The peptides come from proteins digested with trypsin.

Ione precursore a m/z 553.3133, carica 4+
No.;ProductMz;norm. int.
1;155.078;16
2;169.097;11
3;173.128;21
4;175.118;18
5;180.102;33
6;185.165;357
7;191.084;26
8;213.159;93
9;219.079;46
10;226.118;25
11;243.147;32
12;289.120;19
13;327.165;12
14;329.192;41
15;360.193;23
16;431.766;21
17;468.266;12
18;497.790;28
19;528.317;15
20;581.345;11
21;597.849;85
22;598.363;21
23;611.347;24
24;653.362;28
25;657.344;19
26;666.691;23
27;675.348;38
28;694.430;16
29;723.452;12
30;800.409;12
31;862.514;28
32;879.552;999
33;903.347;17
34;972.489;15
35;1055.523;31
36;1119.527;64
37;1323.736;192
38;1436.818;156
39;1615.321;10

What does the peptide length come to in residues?
Number of residues: 20.

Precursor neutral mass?
2209.224 Da [(m/z − 1.00728) × 4].

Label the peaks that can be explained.
175.12 → y1
329.19 → y3
243.15 → y4^2+
879.55 → y8
497.79 → y9^2+
597.85 → y11^2+
1323.74 → y12
1436.82 → y13
666.69 → y18^3+
213.16 → b2
360.19 → b3
468.27 → y4-NH3
581.35 → y5-NH3
694.43 → y6-NH3
862.51 → y8-NH3
431.77 → y8-NH3^2+
653.36 → y12-H2O^2+
657.34 → b12-H2O^2+
185.17 → a2
169.10 → internal PA
191.08 → internal M(ox)A-CO
219.08 → internal M(ox)A

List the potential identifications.
VIM(ox)ATNKIESLDPALIRPGR (99%)

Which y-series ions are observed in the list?
y1, y3, y4, y8, y9, y11, y12, y13 and y18.

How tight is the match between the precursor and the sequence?
With a calculated m/z of 553.3136, the error comes to -0.5 ppm.

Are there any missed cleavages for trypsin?
Missed sites: 1, after K7.